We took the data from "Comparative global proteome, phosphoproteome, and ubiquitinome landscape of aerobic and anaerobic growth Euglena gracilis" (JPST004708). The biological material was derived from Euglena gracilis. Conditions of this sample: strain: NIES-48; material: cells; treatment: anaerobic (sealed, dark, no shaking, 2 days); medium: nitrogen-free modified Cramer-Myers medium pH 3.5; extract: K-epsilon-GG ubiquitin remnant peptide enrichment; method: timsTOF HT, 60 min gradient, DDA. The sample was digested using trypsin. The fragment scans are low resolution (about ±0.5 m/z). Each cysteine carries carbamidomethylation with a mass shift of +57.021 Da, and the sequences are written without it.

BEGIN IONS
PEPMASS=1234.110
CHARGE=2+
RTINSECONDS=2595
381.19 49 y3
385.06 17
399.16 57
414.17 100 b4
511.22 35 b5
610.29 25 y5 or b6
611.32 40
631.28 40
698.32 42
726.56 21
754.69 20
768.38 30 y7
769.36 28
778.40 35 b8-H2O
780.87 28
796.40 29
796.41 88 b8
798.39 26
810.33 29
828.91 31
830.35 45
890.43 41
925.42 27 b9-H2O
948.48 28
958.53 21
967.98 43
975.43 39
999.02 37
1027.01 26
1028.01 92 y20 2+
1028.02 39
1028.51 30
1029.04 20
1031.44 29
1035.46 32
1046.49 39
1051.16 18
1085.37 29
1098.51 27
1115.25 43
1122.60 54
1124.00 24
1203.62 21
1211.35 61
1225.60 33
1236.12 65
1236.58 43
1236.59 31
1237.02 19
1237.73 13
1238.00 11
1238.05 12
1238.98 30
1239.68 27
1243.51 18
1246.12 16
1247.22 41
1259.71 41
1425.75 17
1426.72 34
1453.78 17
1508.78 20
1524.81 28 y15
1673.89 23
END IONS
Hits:
1. GDQLPVSVM(ox)TPGGTFPVGTTQYAK | 0.90
Mods: oxidation on M9; Formula: C109H171N27O36S; Monoisotopic mass: 2466.2101 Da; Explained intensity: 23%; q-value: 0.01; Protein: Pyruvate dehydrogenase [NADP(+)], mitochondrial (PNO, Q94IN5); Protein positions: 718-741; Observed mass: 2466.205 Da; Order not fixed by the main ion series: G1-L4, V6-V8, T10-V17, G18-Q21, Y22-K24